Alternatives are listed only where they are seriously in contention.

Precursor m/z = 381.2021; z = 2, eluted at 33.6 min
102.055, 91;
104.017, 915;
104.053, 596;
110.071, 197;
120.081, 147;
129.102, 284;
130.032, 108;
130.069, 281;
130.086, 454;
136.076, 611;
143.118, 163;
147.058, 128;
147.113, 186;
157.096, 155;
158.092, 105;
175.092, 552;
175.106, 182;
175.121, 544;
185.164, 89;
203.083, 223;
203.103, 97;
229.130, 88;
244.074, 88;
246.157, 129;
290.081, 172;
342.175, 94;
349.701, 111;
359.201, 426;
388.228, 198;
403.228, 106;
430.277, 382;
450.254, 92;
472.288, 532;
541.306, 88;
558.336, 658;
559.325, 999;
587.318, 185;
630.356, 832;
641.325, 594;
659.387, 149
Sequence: MAEAIAR, probability 98%
PTMs: none; Formula: C31H56N10O10S; Precursor error: -0.7 ppm; Explained intensity: 38%; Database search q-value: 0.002; Taxon: Mus musculus; Neutral mass: 760.390 Da; Residues whose order the peaks leave open: A4-I5
Ion assignments:
y5	559.325
y6	630.356
imm(M)	104.053
a2	175.092
y1	175.121
y4	430.277
b2	203.083
y2	246.157
y1-NH3	158.092
imm(E)	102.055
y2-NH3	229.130
y5-H2O	541.306

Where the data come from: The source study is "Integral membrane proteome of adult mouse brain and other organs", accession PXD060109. Sample organism: Mus musculus. Experimental condition: genotype: wild type; material: intestine; extract: integral membrane fraction (carbonate-extracted); time: adult. Protease used: trypsin.